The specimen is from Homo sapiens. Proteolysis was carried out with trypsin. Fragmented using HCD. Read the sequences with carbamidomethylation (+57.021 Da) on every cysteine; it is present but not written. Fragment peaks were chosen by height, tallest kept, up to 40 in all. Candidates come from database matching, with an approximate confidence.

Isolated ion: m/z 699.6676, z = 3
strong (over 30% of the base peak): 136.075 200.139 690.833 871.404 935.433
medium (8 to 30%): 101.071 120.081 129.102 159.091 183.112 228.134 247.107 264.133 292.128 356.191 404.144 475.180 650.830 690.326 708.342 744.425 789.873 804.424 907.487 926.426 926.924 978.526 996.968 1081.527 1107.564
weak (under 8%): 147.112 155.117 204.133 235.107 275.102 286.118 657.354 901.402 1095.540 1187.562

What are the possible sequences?
NLQYYDISAKSNYNFEK (99%)

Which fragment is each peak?
200.14 a2; 935.43 y15++; 136.08 imm(Y); 871.40 y14++; 926.92 y15-NH3++; 228.13 b2; 789.87 y13++; 101.07 imm(Q); 264.13 internal-QY-CO; 356.19 b3; 650.83 y11++; 129.10 y1-H2O; 926.43 y15-H2O++; 708.34 y12++; 690.33 b12-H2O++; 120.08 imm(F); 292.13 internal-QY; 901.40 y7; 147.11 y1; 1187.56 y10

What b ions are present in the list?
b2 and b3.

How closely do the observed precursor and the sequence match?
Calc. m/z 699.6690, error -2.0 ppm.

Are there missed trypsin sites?
1, namely after K10.

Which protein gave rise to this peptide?
GTP-binding nuclear protein Ran (RAN, P62826), residues 143 to 159.